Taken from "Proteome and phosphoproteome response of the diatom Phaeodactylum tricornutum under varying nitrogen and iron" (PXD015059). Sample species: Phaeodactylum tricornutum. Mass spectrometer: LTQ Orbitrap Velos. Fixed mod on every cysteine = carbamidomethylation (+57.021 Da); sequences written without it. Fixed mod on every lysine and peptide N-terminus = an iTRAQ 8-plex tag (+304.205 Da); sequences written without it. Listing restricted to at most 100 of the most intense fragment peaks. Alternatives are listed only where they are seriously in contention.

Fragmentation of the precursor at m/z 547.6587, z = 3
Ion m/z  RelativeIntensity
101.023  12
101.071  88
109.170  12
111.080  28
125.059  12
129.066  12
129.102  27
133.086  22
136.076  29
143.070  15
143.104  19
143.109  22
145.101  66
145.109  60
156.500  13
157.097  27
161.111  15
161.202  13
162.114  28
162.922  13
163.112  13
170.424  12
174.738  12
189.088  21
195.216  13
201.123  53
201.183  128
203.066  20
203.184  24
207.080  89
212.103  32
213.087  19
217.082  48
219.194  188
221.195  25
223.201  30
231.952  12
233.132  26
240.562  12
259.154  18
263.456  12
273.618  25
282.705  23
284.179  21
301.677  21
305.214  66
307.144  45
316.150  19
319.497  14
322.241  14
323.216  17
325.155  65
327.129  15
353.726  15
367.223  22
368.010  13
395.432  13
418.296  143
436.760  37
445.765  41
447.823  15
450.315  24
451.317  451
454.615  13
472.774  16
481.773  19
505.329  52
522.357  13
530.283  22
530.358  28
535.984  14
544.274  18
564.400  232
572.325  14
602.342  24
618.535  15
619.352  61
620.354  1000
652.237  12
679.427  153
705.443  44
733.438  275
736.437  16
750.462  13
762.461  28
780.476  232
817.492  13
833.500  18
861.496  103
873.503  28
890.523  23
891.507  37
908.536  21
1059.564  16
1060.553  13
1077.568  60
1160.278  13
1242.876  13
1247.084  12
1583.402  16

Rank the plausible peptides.
LSDIQTDLK - 0.99

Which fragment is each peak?
101.071 imm(Q) | 189.088 internal TD-CO | 203.066 internal SD | 217.082 internal TD | 282.705 y2(2+) | 305.214 intact tag | 316.150 internal SDI | 418.296 b1 | 445.765 y5-H2O(2+) | 451.317 y1 | 505.329 b2 | 564.400 y2 | 602.342 b3-H2O | 620.354 b3 | 679.427 y3 | 705.443 a4 | 733.438 b4 | 762.461 y4-H2O | 780.476 y4 | 833.500 a5 | 861.496 b5 | 890.523 y5-H2O | 891.507 y5-NH3 | 908.536 y5 | 1059.564 b7-H2O | 1060.553 b7-NH3 | 1077.568 b7

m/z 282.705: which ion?
The annotation at m/z 282.705 is y2(2+), which stands for the last 2 residues (LK), charge 2+.

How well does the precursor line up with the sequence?
The mass error is -3.9 ppm, as the calculated m/z is 547.6608.

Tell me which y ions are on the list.
y1, y2, y3, y4 and y5.